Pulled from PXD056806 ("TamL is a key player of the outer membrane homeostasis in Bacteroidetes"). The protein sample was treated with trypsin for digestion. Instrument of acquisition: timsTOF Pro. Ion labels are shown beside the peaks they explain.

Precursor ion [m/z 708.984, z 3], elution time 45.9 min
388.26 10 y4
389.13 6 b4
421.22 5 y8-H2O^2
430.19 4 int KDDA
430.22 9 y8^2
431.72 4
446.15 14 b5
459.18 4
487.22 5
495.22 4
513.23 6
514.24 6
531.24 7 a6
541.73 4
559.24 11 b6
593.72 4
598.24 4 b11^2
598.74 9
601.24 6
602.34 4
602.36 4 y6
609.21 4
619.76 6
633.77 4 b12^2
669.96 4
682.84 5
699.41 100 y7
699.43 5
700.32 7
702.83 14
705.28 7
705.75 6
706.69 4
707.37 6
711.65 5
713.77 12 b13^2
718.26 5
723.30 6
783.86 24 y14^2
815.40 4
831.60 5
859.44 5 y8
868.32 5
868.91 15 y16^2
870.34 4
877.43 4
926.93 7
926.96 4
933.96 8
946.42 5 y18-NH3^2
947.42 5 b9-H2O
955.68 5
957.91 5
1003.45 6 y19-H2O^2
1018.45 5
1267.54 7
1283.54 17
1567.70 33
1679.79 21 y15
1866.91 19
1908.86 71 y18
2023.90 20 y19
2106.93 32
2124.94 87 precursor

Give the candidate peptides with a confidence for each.
* TDGDGIYDKDDAC(+57.02)PDVAGLK [0.99]

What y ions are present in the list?
y4, y6, y7, y8, y14, y15, y16, y18 and y19.